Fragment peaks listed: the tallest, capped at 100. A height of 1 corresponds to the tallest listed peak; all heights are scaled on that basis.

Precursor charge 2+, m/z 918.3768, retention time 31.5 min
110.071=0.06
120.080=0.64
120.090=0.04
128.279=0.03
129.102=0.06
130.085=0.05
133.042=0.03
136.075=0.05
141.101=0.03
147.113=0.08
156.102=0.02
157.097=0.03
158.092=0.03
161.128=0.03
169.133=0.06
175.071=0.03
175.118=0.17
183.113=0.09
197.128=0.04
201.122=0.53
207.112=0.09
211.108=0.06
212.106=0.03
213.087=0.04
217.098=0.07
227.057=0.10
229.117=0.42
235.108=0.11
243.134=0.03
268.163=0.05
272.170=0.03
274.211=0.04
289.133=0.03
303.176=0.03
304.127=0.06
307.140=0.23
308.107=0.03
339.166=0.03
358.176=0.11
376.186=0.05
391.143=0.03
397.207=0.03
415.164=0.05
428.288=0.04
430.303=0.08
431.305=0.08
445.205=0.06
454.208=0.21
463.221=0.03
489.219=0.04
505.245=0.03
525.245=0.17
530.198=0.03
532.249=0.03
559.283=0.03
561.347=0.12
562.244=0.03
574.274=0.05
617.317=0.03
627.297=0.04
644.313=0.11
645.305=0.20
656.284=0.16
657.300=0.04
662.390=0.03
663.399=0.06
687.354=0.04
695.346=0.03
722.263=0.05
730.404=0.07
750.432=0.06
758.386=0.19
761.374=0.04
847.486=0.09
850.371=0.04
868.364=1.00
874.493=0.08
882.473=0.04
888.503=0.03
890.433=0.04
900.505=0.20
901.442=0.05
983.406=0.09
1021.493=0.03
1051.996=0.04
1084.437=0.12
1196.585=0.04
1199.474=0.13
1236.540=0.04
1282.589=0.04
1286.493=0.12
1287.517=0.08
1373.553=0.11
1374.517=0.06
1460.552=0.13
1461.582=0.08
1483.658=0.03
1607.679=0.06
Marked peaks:
y1	147.113
y2	307.140
y3	454.208
y4	525.245
y5	656.284
y7	868.364
y8	983.406
y9	1084.437
y10	1199.474
y11	1286.493
y12	1373.553
y13	1460.552
b2	229.117
b3	376.186
b4	463.221
y1-H2O	129.102
y1-NH3	130.085
y2-H2O	289.133
y7-H2O	850.371
y13-NH3 2+	722.263
b2-H2O	211.108
b3-H2O	358.176
b4-H2O	445.205
b5-H2O	532.249
a2	201.122
SS internal	175.071
FS-CO internal	207.112
DP internal	213.087
FS-H2O internal	217.098
FS internal	235.108
FC(+57.02) internal	308.107
SSDT internal	391.143
PDMA internal	415.164
imm(F)	120.080
imm(C(cam))	133.042
Top candidate: EVFSSSDTDPDMAFC(+57.02)K, confident
Precursor error: +0.0 ppm
Protein: Multifunctional procollagen lysine hydroxylase and glycosyltransferase LH3 (Plod3, Q9R0E1)
Protein positions: 483-498
Taxon: Mus musculus
Precursor neutral mass: 1834.739 Da
Residues whose order the peaks leave open: E1-V2, P10-D11

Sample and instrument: Sampled organism(s): Mus musculus. Sample conditions: strain: Hepa 1-6 syngeneic tumor; material: tumor tissue, formalin-fixed paraffin-embedded. For digestion, trypsin was used. Measured on Orbitrap Exploris 480.